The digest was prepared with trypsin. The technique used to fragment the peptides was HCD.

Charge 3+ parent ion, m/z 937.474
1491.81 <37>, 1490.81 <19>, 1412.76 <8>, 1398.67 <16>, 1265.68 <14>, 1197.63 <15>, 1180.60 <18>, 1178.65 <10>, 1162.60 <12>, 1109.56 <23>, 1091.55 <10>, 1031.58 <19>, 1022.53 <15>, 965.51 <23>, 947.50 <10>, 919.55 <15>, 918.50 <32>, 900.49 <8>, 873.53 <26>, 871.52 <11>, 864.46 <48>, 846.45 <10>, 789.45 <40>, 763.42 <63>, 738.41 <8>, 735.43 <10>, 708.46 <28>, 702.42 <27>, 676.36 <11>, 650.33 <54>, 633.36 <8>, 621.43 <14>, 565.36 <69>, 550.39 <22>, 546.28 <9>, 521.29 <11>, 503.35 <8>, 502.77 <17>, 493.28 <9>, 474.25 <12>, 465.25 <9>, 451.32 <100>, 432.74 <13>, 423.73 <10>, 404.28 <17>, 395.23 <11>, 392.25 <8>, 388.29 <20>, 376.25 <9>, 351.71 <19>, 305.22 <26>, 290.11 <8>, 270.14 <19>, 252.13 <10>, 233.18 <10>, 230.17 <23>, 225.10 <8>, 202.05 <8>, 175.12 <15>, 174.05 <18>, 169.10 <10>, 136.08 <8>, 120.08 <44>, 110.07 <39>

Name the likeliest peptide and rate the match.
1. (+304.21)-SEEITTGSAW(+31.99)FSFLESHNK(+304.21) [90%]

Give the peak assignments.
Imm-H	110.07
Imm-F	120.08
int. SH	225.10
int. AW(+31.99)	290.11
whole tag	305.22
y3²⁺	351.71
b1	392.25
y4²⁺	395.23
y1	451.32
b2	521.29
y2	565.36
b3	650.33
y3	702.42
a4	735.43
b4	763.42
y4	789.45
b5-H2O	846.45
b5	864.46
y5-H2O	900.49
y5	918.50
b6-H2O	947.50
b6	965.51
b7	1022.53
y6	1031.58
b8-H2O	1091.55
b8	1109.56
b9-H2O	1162.60
y7	1178.65
b9	1180.60
y8	1265.68
b10	1398.67
y9	1412.76

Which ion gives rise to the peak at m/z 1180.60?
Peak at m/z 1180.60, assigned b9: the first 9 residues (SEEITTGSA), charge 1+.